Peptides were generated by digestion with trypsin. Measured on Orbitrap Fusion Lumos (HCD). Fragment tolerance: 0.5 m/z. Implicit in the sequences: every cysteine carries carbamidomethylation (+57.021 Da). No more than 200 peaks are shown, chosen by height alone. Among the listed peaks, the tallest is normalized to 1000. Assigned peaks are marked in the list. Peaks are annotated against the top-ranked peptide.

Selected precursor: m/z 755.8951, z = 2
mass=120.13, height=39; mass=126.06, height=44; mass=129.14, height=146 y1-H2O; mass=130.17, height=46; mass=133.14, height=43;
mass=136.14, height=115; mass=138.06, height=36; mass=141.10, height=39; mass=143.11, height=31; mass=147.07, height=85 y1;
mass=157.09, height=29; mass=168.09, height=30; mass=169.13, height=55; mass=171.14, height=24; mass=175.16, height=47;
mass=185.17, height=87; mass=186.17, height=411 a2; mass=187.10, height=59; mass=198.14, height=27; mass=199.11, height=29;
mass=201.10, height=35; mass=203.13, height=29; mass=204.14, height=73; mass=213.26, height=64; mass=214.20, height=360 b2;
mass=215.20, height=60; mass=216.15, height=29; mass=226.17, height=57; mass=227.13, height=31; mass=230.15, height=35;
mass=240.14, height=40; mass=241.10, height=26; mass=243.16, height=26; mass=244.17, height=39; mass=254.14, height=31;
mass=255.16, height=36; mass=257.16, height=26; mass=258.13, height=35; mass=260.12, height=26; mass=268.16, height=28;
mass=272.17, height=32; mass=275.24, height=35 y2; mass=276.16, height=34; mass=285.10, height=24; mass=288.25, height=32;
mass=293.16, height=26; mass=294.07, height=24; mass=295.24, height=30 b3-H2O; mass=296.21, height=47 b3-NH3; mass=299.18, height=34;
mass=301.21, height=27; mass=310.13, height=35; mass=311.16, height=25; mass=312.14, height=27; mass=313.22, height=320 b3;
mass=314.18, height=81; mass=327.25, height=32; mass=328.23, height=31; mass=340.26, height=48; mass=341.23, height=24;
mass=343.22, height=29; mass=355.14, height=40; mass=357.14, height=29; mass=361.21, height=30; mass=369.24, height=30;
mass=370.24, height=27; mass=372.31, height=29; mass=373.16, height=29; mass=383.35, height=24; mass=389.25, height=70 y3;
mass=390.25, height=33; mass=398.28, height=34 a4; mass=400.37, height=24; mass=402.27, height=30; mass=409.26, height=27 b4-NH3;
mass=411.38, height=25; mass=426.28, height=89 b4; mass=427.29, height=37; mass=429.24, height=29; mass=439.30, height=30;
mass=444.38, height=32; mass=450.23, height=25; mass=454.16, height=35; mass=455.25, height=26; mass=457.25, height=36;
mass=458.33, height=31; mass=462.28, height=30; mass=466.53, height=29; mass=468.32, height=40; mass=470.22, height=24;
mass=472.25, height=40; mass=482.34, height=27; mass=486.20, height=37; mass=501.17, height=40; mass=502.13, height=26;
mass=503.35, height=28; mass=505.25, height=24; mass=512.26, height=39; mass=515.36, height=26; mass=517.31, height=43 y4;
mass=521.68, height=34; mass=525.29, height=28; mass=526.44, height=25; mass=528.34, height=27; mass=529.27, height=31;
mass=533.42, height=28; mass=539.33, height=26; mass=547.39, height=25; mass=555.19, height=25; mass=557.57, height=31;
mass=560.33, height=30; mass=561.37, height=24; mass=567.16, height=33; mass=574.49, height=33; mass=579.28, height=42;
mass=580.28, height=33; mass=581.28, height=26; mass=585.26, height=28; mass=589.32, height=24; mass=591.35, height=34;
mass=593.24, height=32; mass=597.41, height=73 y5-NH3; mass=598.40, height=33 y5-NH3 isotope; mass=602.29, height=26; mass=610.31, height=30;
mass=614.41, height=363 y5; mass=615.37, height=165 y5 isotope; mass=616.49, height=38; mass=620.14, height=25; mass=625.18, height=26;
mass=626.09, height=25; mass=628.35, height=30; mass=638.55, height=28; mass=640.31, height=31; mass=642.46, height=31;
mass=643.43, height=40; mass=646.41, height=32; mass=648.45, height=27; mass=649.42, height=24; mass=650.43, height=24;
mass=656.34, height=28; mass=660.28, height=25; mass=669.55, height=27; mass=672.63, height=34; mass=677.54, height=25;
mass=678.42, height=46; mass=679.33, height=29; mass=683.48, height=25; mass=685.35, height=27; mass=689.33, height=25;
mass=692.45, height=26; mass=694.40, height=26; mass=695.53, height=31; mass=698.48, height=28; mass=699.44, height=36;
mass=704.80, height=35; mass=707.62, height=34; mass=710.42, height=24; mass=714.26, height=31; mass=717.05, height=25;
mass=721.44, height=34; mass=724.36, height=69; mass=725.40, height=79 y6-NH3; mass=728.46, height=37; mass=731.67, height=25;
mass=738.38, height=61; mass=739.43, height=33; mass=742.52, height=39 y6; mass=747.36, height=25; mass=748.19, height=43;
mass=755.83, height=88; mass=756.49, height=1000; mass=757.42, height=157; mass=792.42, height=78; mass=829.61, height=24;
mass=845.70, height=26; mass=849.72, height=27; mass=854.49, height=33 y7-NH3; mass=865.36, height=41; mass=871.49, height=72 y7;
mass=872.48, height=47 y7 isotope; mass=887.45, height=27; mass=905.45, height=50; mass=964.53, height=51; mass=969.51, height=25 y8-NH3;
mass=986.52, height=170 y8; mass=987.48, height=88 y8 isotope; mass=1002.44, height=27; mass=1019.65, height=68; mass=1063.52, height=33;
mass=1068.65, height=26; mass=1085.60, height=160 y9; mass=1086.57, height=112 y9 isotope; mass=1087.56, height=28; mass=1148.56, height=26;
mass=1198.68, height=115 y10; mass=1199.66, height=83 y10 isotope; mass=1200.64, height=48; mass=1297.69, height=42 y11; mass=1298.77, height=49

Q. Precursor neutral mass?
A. 1509.776 Da. Working: subtract the proton mass 1.00728 from the m/z, then multiply by 2.

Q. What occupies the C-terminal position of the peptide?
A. Residue: lysine (K).

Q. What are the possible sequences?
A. {"NVVIVDEQPQNQK": "99%"}

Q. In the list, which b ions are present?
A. b2, b3 and b4.